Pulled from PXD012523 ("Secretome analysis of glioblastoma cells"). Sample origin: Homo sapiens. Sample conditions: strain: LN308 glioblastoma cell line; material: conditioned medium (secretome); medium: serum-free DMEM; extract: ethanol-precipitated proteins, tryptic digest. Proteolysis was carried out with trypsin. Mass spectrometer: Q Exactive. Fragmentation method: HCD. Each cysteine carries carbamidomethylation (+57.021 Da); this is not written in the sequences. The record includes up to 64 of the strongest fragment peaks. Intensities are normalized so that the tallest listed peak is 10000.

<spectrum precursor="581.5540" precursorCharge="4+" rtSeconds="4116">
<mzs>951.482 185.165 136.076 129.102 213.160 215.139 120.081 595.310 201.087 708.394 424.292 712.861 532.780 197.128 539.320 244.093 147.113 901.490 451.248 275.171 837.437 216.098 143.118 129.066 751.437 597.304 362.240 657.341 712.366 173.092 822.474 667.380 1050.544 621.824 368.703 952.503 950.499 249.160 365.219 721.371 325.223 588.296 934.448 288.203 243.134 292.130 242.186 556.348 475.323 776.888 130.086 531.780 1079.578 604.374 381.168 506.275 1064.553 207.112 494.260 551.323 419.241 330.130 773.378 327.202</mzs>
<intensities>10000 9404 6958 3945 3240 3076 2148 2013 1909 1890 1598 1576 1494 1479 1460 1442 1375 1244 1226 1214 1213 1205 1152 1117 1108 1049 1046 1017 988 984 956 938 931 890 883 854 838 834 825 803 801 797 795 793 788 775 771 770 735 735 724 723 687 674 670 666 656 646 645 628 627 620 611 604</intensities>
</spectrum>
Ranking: {"[Delta:H(2)C(2)]-KGIVDQSQQAYQEAFEISKK": "55%"}
Observed mass: 2322.187 Da
Peak identities: {"136.076": "Y immonium", "129.102": "y_1-H2O", "120.081": "F immonium", "424.292": "b_4", "712.861": "y_12-NH3(2+)", "539.320": "b_5", "147.113": "y_1", "751.437": "y_6", "362.240": "y_3", "657.341": "y_11(2+)", "712.366": "y_12-H2O(2+)", "822.474": "y_7", "667.380": "b_6", "621.824": "y_10(2+)", "368.703": "b_7-H2O(2+)", "721.371": "y_12(2+)", "325.223": "b_3", "475.323": "y_4", "776.888": "y_13-NH3(2+)", "130.086": "y_1-NH3", "531.780": "y_9-NH3(2+)", "1079.578": "y_9", "604.374": "y_5"}